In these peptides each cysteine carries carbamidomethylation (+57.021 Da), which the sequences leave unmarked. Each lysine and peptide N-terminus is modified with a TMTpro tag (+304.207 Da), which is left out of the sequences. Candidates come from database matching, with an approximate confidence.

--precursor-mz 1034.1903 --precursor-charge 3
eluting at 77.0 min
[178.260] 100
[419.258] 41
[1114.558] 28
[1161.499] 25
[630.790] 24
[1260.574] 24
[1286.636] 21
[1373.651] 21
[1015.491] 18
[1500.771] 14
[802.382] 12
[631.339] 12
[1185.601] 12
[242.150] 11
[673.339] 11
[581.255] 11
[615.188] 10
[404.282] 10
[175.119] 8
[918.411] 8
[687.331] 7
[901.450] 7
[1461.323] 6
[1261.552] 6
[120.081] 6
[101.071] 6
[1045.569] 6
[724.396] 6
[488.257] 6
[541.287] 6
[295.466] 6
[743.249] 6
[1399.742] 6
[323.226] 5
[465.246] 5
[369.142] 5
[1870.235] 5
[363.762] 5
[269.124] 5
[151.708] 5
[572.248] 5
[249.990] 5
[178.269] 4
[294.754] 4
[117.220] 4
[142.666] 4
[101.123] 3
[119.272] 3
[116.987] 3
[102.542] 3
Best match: NPDGDDDQVIQVTITAVNVENAGQQR
Certainty: 0.99
Molecular formula: C122[13C]7H211N37[15N]2O49 | Error: +3.1 ppm | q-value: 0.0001
Annotation: Q immonium (101.07), y1+ (175.12), internal-IQ (242.15), b1+ (419.26), y4+ (488.26), internal-PDGDDD (615.19), b3+ (631.34), y6+ (673.34), y7+ (802.38), y8+ (901.45), b6+ (918.41), y9+ (1015.49), y10+ (1114.56), b8+ (1161.50), y11+ (1185.60), b9+ (1260.57), y12+ (1286.64), b10+ (1373.65), y13+ (1399.74), y14+ (1500.77)

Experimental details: The sample was prepared from Mus musculus. Conditions of this sample: material: heart. Proteolytic enzyme: trypsin. The measurements used Orbitrap Fusion Lumos as the mass spectrometer and HCD for fragmentation.